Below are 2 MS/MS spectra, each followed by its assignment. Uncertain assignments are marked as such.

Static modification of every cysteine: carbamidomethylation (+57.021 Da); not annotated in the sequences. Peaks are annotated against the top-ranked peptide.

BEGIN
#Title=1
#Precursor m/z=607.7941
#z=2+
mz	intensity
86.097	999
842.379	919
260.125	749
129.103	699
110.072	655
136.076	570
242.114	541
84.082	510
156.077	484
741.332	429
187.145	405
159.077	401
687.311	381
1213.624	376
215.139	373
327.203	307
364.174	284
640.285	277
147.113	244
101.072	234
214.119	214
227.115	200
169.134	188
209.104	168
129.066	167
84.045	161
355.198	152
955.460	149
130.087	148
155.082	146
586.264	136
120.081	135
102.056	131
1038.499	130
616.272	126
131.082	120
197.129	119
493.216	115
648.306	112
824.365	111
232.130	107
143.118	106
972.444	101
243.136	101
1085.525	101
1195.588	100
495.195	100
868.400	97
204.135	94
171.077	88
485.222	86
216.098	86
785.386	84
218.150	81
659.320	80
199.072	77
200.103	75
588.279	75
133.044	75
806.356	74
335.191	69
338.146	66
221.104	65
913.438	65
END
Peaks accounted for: no ion series assigned
Possible identities: none found

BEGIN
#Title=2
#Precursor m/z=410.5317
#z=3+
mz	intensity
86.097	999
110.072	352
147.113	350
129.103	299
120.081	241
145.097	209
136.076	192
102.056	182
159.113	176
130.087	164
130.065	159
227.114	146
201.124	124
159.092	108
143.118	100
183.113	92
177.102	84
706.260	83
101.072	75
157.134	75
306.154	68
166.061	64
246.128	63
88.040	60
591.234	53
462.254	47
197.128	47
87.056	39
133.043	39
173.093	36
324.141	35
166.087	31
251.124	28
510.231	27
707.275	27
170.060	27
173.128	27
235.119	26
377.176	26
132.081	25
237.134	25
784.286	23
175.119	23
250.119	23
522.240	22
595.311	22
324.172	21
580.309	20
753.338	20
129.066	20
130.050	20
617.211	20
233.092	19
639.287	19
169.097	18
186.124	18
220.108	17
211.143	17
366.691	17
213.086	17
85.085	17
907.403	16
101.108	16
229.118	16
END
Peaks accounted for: no ion series assigned
Possible identities: no reliable match

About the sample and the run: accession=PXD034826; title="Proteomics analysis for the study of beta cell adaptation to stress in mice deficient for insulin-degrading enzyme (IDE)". Organism(s): Mus musculus. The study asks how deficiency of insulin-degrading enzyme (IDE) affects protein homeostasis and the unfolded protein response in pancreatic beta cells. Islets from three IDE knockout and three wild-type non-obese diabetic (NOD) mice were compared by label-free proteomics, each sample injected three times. Enzyme used for proteolysis: trypsin. The instrument in this experiment was timsTOF. Peaks come from MaxQuant's processed lists, in which most multiply charged fragments are given as 1+.